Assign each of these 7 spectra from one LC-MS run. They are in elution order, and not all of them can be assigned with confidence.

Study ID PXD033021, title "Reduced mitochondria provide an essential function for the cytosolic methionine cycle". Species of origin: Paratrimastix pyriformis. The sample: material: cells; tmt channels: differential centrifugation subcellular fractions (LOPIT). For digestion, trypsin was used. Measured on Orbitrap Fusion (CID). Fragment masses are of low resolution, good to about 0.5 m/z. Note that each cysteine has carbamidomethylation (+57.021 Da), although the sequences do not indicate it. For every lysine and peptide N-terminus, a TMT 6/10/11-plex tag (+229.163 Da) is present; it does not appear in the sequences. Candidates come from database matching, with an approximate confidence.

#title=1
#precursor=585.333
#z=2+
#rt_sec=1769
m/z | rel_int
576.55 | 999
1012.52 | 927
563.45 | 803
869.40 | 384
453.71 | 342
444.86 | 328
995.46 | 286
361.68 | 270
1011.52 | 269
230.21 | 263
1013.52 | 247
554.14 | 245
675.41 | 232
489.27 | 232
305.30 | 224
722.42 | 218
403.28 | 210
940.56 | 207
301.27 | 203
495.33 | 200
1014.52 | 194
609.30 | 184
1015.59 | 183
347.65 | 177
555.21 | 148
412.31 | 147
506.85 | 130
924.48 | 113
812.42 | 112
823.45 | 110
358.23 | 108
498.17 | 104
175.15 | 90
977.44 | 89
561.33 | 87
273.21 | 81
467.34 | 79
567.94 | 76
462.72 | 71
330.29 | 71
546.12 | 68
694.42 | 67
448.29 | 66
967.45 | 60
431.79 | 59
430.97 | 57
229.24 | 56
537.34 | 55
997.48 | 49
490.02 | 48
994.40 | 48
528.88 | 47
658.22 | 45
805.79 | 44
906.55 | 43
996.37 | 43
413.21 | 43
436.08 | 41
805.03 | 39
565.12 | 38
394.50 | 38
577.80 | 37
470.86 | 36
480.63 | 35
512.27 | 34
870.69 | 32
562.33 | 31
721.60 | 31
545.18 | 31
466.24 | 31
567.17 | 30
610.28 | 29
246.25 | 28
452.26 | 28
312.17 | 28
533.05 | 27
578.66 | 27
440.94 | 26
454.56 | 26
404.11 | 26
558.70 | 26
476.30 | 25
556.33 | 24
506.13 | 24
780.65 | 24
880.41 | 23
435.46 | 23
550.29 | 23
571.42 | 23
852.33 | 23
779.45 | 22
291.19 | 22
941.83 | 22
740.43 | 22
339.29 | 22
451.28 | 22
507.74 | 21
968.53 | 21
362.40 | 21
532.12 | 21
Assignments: 175.15 = y1, 246.25 = y2, 448.29 = y4, 561.33 = y5, 675.41 = y6, 812.42 = y7, 869.40 = y8, 301.27 = b1, 358.23 = b2, 495.33 = b3, 609.30 = b4, 305.30 = b4^2+, 722.42 = b5, 361.68 = b5^2+, 823.45 = b6, 412.31 = b6^2+, 924.48 = b7, 995.46 = b8, 906.55 = b7-18, 273.21 = a1, 467.34 = a3, 576.55 = parent-18^2+, 562.33 = y5 13C, 610.28 = b4 13C, 996.37 = b8 13C
Putative IDs:
- AGHNLTTAR (99%)
Intensity explained: 38% | From protein: SH3 domain-containing protein (PAPYR_3065, A0ABQ8UNQ7) | Position in protein: 199-207 | Order not shown by the fragments: none

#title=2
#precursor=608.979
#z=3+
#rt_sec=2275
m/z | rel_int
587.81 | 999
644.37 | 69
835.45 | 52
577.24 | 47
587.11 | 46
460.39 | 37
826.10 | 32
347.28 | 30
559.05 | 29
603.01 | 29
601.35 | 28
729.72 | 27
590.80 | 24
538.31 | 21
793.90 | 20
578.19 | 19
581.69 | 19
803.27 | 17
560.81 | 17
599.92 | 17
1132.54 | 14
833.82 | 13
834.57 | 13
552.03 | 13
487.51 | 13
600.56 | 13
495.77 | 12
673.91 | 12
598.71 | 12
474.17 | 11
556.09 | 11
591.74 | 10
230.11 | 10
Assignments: 538.31 = y4, 835.45 = y7, 1132.54 = y10, 347.28 = b4^2+, 460.39 = b6^2+, 644.37 = b10^2+, 826.10 = b13^2+, 603.01 = parent-18^3+
Putative IDs:
- HLGRPEAPAESM(+15.99)ER (90%)
Intensity explained: 16% | From protein: Ankyrin repeat protein (PAPYR_10338, A0ABQ8U654) | Position in protein: 1602-1615 | Order not shown by the fragments: H1-R4, P5-E6, P8-E10, S11-E13

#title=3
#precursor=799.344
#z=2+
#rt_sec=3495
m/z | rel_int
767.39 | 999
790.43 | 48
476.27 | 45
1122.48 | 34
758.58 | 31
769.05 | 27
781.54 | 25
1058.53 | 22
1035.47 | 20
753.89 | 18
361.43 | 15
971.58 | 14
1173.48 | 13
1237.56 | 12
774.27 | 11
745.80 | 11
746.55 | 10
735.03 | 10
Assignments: 1122.48 = y9, 476.27 = b2, 1035.47 = b7, 790.43 = parent-18^2+
Putative IDs:
- MDM(+15.99)NSPNPCMR (85%)
- MDMNSPNPCM(+15.99)R (5%)
The site of the modification is ambiguous.
Intensity explained: 11% | From protein: glutamine--tRNA ligase (PAPYR_2615, A0ABQ8URK0) | Position in protein: 385-395 | Order not shown by the fragments: M1-D2, M3-N7, P8-R11

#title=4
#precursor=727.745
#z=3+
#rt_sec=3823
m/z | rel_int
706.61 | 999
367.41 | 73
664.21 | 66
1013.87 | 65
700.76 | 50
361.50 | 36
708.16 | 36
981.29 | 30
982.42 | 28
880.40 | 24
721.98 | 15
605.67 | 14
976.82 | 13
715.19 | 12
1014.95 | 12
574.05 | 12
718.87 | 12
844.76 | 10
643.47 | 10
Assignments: 367.41 = y2^2+
Putative IDs:
- EAAAAAASVSQM(+15.99)DKK (60%)

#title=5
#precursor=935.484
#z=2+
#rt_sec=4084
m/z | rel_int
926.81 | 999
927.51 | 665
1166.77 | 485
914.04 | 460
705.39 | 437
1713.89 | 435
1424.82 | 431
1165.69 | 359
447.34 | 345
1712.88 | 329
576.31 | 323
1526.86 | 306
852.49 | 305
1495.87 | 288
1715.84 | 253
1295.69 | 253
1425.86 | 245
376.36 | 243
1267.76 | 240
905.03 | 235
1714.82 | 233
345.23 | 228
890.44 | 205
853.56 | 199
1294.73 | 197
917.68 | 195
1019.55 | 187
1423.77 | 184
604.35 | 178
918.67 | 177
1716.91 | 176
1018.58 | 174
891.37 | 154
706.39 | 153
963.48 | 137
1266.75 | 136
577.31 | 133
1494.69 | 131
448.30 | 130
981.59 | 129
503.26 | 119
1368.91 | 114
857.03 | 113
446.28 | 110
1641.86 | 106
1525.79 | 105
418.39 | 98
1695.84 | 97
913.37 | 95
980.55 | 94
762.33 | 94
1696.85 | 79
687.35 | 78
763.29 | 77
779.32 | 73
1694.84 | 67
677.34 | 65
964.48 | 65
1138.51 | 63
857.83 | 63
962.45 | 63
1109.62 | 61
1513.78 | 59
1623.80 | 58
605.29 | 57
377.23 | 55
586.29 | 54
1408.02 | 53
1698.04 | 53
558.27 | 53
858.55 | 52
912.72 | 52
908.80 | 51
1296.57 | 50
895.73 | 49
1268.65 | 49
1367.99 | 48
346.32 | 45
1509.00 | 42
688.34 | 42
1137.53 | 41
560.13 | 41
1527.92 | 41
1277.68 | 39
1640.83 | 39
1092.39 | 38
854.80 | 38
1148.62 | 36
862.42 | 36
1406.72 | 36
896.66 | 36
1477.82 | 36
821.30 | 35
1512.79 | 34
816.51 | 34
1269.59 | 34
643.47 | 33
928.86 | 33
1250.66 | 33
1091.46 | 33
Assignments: 376.36 = y1, 447.34 = y2, 576.31 = y3, 852.49 = y5, 980.55 = y6, 1165.69 = y8, 1266.75 = y9, 1424.82 = y11, 1525.79 = y12, 345.23 = b1, 446.28 = b2, 503.26 = b3, 604.35 = b4, 762.33 = b6, 890.44 = b7, 1018.58 = b8, 1294.73 = b10, 1423.77 = b11, 1494.69 = b12, 962.45 = y6-18, 963.48 = y6-17, 586.29 = b4-18, 1277.68 = b10-17, 1477.82 = b12-17, 418.39 = a2, 677.34 = a5, 705.39 = y4 or b5, 926.81 = parent-18^2+, 377.23 = y1 13C, 448.30 = y2 13C, 577.31 = y3 13C, 605.29 = b4 13C, 853.56 = y5 13C, 964.48 = y6-17 13C, 1425.86 = y11 13C
Putative IDs:
- DTGTTGQQFEEAK (99%)
Intensity explained: 46% | From protein: Kinesin-like protein (PAPYR_7349, A0ABQ8UK85) | Position in protein: 278-290 | Order not shown by the fragments: F9-E10

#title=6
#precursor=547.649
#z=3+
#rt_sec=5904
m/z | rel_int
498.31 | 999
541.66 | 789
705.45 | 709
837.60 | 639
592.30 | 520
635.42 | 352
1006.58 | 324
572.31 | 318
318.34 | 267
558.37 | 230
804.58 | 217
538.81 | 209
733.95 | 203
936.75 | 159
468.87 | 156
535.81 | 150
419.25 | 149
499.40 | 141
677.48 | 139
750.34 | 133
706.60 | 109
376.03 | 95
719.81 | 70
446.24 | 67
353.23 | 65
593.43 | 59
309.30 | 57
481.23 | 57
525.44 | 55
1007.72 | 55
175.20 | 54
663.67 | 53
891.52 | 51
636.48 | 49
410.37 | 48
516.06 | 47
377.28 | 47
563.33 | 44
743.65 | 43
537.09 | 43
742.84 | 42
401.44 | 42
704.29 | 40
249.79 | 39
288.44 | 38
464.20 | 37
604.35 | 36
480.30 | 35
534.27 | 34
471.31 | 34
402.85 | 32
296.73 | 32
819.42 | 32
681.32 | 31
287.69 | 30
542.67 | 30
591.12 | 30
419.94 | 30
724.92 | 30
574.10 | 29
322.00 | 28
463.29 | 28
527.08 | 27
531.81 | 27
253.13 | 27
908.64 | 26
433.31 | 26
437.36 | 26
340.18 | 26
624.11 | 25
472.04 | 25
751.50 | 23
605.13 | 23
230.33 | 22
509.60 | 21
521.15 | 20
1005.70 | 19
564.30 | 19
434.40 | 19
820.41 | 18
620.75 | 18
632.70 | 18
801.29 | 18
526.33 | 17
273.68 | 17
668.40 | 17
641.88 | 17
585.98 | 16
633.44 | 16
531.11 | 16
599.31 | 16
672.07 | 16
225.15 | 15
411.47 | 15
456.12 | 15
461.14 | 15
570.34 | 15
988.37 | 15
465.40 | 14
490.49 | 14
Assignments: 175.20 = y1, 401.44 = y3, 498.31 = y4, 635.42 = y5, 318.34 = y5^2+, 750.34 = y6, 376.03 = y6^2+, 837.60 = y7, 419.25 = y7^2+, 936.75 = y8, 468.87 = y8^2+, 525.44 = y9^2+, 464.20 = b2, 592.30 = b3, 705.45 = b4, 804.58 = b5, 891.52 = b6, 1006.58 = b7, 572.31 = b8^2+, 733.95 = b11^2+, 677.48 = b10^2+ or a4, 541.66 = parent-18^3+, 499.40 = y4 13C, 593.43 = b3 13C, 636.48 = y5 13C, 706.60 = b4 13C, 751.50 = y6 13C, 1007.72 = b7 13C
Putative IDs:
- FSQLVSDHPLIR (99%)
Intensity explained: 72% | From protein: Acetyl-CoA synthetase (PAPYR_1269, A0ABQ8UX06) | Position in protein: 805-816 | Order not shown by the fragments: F1-S2

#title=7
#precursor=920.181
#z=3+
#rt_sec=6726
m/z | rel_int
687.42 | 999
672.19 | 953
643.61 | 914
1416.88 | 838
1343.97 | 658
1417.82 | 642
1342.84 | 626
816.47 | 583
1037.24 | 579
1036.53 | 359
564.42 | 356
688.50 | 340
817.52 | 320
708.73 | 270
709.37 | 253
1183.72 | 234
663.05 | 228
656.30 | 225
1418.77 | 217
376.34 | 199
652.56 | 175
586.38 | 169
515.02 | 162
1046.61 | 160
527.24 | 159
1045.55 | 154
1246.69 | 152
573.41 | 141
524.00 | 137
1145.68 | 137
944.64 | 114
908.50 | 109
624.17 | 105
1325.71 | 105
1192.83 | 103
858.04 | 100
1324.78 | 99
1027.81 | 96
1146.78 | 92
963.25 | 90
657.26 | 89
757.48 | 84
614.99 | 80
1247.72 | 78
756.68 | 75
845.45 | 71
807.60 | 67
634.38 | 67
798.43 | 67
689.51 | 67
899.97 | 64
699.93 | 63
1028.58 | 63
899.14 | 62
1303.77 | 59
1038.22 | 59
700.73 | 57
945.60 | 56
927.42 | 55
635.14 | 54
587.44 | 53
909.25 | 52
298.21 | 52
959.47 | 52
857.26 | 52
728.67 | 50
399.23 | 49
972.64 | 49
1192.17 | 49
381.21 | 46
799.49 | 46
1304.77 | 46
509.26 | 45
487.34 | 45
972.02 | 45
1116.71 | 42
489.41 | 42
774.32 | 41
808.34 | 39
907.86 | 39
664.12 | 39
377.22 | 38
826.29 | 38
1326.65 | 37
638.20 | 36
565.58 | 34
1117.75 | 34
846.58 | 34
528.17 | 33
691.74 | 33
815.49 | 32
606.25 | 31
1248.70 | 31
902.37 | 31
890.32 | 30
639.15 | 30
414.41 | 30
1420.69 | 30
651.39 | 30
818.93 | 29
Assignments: 376.34 = y1, 489.41 = y2, 687.42 = y4, 816.47 = y5, 944.64 = y6, 1045.55 = y7, 1116.71 = y8, 1342.84 = y10, 672.19 = y10^2+, 728.67 = y11^2+, 807.60 = y13^2+, 487.34 = b3, 586.38 = b4, 845.45 = b7, 959.47 = b8, 1046.61 = b9, 1145.68 = b10, 1246.69 = b11, 624.17 = b11^2+, 1303.77 = b12, 652.56 = b12^2+, 1416.88 = b13, 709.37 = b13^2+, 1036.53 = b19^2+, 1324.78 = y10-18, 1325.71 = y10-17, 614.99 = b11-18^2+, 643.61 = b12-18^2+, 963.25 = b18-18^2+, 573.41 = y3-17 or b10^2+, 1027.81 = b19-18^2+ or y7-18, 377.22 = y1 13C, 587.44 = b4 13C, 688.50 = y4 13C, 817.52 = y5 13C, 846.58 = b7 13C, 945.60 = y6 13C, 1117.75 = y8 13C, 1146.78 = b10 13C, 1247.72 = b11 13C, 1304.77 = b12 13C, 1326.65 = y10-17 13C, 1343.97 = y10 13C, 1417.82 = b13 13C
Putative IDs:
- GVTVSTANSVTGLPEATQEPTLK (99%)
Intensity explained: 68% | From protein: Zymogen granule membrane glycoprotein (PAPYR_1452, A0ABQ8UT05) | Position in protein: 837-859 | Order not shown by the fragments: G1-T3, S5-A7, P14-E15, P20-T21